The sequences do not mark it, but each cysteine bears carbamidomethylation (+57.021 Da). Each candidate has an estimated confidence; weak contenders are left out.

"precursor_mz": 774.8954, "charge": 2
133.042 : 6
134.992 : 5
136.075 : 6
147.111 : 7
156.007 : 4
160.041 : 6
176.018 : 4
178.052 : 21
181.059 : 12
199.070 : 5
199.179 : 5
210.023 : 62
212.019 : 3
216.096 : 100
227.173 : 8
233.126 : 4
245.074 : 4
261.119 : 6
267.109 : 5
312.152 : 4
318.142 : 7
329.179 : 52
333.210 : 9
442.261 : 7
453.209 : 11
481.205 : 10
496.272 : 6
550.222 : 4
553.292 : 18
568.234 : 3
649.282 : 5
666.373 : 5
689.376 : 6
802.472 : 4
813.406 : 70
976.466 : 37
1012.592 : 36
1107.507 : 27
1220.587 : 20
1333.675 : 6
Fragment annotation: y1 +K (147.111); y3 +SV (333.210); y4 +Y (496.272); y5 +G (553.292); y7 +PY (813.406); y8 +Y (976.466); y9 +M (1107.507); y10 +L (1220.587); y11 +L (1333.675); b2 +SQ (216.096); b3 +L (329.179); b4 +L (442.261); b2-NH3 (199.070); b3-NH3 (312.152); int(LL-CO) (199.179); int(LL) (227.173); int(YP-CO) (233.126); int(YP) (261.119); int(PYG) (318.142); int(YPYG) (481.205); int(PYGYS) (568.234); imm. Y (136.075)
Interpretation: SQLLMYPYGYSVK
Estimated confidence: confident, 99%
Mods: none; Molecular formula: C73H109N15O20S; Matched intensity: 67%; Bonds covered: 9 of 12; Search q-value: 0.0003; Species: Homo sapiens; Peptide ends: one end was not made by the enzyme; Residues the ladder does not order: S1-Q2, P7-Y8, S11-V12

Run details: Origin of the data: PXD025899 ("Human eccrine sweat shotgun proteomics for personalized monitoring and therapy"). Derived from Homo sapiens. Recorded for this sample: material: eccrine sweat; clinical group: healthy. The proteins had been digested by trypsin. Instrument of acquisition: Q Exactive Plus. The software merged each recognised isotope cluster into one peak at charge 1.